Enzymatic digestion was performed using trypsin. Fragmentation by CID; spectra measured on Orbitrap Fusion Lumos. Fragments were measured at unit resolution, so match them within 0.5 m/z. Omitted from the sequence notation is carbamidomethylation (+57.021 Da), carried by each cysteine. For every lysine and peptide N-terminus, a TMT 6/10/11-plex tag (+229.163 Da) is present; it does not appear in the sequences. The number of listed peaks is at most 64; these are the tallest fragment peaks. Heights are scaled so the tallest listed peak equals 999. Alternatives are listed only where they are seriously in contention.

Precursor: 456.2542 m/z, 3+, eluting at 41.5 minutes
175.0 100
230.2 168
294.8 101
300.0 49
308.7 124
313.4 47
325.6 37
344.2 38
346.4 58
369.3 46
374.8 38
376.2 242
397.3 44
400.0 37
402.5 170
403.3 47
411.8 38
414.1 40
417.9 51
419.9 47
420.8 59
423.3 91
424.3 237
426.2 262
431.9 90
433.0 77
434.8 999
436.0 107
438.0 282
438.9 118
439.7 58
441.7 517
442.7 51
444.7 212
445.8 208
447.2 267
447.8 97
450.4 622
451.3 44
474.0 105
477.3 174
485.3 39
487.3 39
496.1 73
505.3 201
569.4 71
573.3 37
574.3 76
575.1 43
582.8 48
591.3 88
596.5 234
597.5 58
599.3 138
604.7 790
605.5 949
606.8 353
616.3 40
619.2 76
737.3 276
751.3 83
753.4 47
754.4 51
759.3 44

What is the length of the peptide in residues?
Number of residues: 7.

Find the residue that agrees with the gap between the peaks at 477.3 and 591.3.
The residue mass of asparagine (N) is 114.0, which matches the gap of 114.0.

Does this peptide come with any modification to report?
No reportable modification.

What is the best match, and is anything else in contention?
* RTECNTK: 99%

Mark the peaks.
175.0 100 ?
230.2 168 ?
294.8 101 ?
300.0 49 ?
308.7 124 b3^2
313.4 47 ?
325.6 37 ?
344.2 38 ?
346.4 58 ?
369.3 46 ?
374.8 38 ?
376.2 242 y1 or y4^2
397.3 44 ?
400.0 37 ?
402.5 170 ?
403.3 47 ?
411.8 38 ?
414.1 40 ?
417.9 51 ?
419.9 47 ?
420.8 59 ?
423.3 91 ?
424.3 237 ?
426.2 262 ?
431.9 90 y5-H2O^2
433.0 77 ?
434.8 999 ?
436.0 107 ?
438.0 282 ?
438.9 118 ?
439.7 58 ?
441.7 517 ?
442.7 51 ?
444.7 212 ?
445.8 208 ?
447.2 267 ?
447.8 97 ?
450.4 622 prec-H2O^3
451.3 44 ?
474.0 105 ?
477.3 174 y2
485.3 39 ?
487.3 39 b2
496.1 73 ?
505.3 201 ?
569.4 71 ?
573.3 37 ?
574.3 76 ?
575.1 43 ?
582.8 48 ?
591.3 88 y3
596.5 234 ?
597.5 58 ?
599.3 138 b3-NH3
604.7 790 ?
605.5 949 ?
606.8 353 ?
616.3 40 b3
619.2 76 ?
737.3 276 ?
751.3 83 y4
753.4 47 ?
754.4 51 ?
759.3 44 ?

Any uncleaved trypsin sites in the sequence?
1, located after R1.

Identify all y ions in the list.
y2, y3 and y4.